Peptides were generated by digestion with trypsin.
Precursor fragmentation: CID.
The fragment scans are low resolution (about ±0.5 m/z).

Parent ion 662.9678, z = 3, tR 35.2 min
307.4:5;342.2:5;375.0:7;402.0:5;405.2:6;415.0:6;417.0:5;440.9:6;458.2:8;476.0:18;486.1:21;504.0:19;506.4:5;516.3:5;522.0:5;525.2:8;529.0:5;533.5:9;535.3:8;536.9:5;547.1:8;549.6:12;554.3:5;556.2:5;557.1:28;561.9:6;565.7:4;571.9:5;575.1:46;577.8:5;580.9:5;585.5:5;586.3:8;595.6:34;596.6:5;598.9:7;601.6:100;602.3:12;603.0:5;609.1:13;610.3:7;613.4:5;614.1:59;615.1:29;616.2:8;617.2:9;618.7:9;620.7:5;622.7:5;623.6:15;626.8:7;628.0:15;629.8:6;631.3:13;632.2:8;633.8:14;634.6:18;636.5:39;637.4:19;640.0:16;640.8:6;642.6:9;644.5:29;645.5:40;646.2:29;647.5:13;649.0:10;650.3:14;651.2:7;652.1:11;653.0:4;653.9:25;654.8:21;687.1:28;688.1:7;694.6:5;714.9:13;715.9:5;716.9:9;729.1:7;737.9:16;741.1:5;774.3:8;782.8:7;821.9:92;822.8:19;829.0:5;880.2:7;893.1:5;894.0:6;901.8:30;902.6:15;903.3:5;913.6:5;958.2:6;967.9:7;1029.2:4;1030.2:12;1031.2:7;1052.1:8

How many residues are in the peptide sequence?
Length: 17 residues.

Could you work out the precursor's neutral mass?
1985.882 Da = 3 × (m/z − 1.00728).

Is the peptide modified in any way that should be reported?
Yes. Modification entry: carbamidomethylation on C3.

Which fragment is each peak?
| m/z | ion |
|---|---|
| 601.6 | y15^3 |
| 614.1 | y5 |
| 615.1 | y5 isotope |
| 636.5 | y10^2 |
| 687.1 | b12^2 or a7 |
| 737.9 | y12^2 |
| 821.9 | y14^2 |
| 901.8 | y15^2 |

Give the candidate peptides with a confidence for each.
SPC(+57.02)PASDNKDWDPEIQK - 98%

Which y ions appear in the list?
y5, y10, y12, y14 and y15.

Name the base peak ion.
Ion: y15^3. m/z: 601.6. Corresponds to the last 15 residues (CPASDNKDWDPEIQK), charge 3+.